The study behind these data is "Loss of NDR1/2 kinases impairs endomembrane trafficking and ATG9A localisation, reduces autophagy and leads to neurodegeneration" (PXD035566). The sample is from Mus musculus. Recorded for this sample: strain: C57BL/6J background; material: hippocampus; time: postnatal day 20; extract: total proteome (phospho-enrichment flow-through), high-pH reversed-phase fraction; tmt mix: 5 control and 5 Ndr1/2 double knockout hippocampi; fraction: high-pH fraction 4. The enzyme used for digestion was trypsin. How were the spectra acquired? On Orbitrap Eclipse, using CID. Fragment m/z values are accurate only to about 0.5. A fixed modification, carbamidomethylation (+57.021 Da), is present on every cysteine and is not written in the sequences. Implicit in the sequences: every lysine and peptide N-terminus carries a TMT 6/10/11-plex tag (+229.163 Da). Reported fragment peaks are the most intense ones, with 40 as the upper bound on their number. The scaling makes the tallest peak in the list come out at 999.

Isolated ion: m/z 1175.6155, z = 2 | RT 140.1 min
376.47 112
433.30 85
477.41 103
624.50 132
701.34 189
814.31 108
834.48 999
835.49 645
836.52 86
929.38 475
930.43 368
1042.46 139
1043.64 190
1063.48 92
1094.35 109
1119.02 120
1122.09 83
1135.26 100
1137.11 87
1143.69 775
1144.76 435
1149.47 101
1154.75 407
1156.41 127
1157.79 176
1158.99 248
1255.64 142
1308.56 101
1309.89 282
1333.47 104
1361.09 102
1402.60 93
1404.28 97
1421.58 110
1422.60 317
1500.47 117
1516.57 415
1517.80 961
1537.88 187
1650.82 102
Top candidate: DINEIDINMNDPLFTK
Estimated confidence: secure
Next best: none close
PTMs: only the fixed ones
Calculated monoisotopic mass: 2349.2292 Da
Mass error: -5.4 ppm
Organism: Mus musculus
Observed mass: 2349.216 Da
Ions assigned:
m/z 376.47: y1+
m/z 477.41: y2+
m/z 624.50: y3+
m/z 701.34: b4+
m/z 814.31: b5+
m/z 834.48: y5+
m/z 835.49: y5+ 13C
m/z 929.38: b6+
m/z 1042.46: b7+
m/z 1063.48: y7+
m/z 1156.41: b8+
m/z 1308.56: y9+
m/z 1421.58: y10+
m/z 1516.57: b11+